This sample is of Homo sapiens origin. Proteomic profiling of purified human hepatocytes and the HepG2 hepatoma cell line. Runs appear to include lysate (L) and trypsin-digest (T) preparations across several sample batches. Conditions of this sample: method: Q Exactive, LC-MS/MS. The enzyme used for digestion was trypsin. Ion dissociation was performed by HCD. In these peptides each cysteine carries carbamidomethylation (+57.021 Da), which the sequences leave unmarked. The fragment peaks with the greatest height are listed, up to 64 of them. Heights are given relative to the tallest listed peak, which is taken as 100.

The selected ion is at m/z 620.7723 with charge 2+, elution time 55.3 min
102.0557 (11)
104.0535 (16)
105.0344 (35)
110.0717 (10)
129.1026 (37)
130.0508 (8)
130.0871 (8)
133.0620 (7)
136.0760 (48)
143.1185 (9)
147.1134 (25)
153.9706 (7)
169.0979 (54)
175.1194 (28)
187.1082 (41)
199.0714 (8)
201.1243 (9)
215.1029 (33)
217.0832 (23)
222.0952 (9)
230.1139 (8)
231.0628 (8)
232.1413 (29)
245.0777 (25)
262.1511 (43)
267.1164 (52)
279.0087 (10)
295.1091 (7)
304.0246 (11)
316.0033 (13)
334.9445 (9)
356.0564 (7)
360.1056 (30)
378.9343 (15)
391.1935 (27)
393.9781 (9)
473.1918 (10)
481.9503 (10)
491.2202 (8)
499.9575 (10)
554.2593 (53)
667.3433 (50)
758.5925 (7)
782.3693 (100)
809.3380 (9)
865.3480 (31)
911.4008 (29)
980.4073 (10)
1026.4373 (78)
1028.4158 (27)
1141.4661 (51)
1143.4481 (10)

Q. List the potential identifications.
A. VDN[+0.9840]EDIYESR - very strong

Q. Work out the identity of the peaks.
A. {"102.06": "immonium E", "136.08": "immonium Y", "175.12": "y1", "187.11": "a2", "199.07": "int ES-H2O", "215.10": "b2", "217.08": "int ES", "231.06": "int DN[+0.9840]", "245.08": "int N[+0.9840]E", "262.15": "y2", "360.11": "int DN[+0.9840]E", "391.19": "y3", "473.19": "int N[+0.9840]EDI", "554.26": "y4", "667.34": "y5", "782.37": "y6", "1026.44": "y8", "1141.47": "y9"}

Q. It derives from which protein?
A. Tyrosine-protein kinase FRK (FRK, P42685), residues 381 to 390.

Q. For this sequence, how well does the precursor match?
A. Compared with the calculated m/z (620.7700), the error amounts to +3.6 ppm.

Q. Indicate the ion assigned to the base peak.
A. Peak at m/z 782.3693, assigned y6: the last 6 residues (DIYESR), charge 1+.